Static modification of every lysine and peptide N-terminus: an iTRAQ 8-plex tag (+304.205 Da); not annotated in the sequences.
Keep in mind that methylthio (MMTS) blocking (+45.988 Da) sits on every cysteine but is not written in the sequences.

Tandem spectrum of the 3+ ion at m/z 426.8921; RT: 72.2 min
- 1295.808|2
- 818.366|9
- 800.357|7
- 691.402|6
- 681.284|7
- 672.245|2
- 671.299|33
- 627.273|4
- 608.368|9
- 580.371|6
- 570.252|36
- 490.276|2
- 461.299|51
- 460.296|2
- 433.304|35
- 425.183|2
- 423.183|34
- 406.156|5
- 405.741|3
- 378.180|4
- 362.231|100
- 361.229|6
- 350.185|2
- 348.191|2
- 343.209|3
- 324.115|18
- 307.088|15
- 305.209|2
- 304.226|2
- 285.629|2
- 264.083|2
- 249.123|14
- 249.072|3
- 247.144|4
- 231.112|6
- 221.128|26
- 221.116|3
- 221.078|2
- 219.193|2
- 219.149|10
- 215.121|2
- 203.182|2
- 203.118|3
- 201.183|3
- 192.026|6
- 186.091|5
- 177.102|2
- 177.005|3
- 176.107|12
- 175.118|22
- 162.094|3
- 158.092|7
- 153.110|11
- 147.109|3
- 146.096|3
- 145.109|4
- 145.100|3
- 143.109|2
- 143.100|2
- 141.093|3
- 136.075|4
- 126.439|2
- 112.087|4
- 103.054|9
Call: GVFTFVCR - confident
Mods: only the fixed ones; Mass error: -1.8 ppm; Explained intensity: 78%; Bond coverage: 7 of 7; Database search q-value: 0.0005; Order not fixed by the main ion series: none
Fragment matches:
- 112.087: imm. R-NH3
- 158.092: y1-NH3+
- 175.118: y1+
- 219.149: VF-CO internal
- 221.078: VC-CO internal
- 221.128: FT-CO internal
- 231.112: FT-H2O internal
- 247.144: VF internal
- 249.072: VC internal
- 249.123: FT internal
- 285.629: y4++
- 305.209: whole tag
- 307.088: y2-NH3+
- 324.115: y2+
- 348.191: VFT internal
- 362.231: b1+
- 406.156: y3-NH3+
- 423.183: y3+
- 433.304: a2+
- 461.299: b2+
- 570.252: y4+
- 580.371: a3+
- 608.368: b3+
- 671.299: y5+
- 691.402: b4-H2O+
- 800.357: y6-H2O+
- 818.366: y6+

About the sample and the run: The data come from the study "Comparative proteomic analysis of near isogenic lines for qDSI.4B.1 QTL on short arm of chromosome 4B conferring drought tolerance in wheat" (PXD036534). Species sampled: Triticum aestivum. Experimental condition: strain: near-isogenic line pair qDSI.4B.1-8; material: flag leaf; time: 7 days after anthesis; fraction: 8. Cleaved with trypsin. These spectra were measured on Q Exactive HF.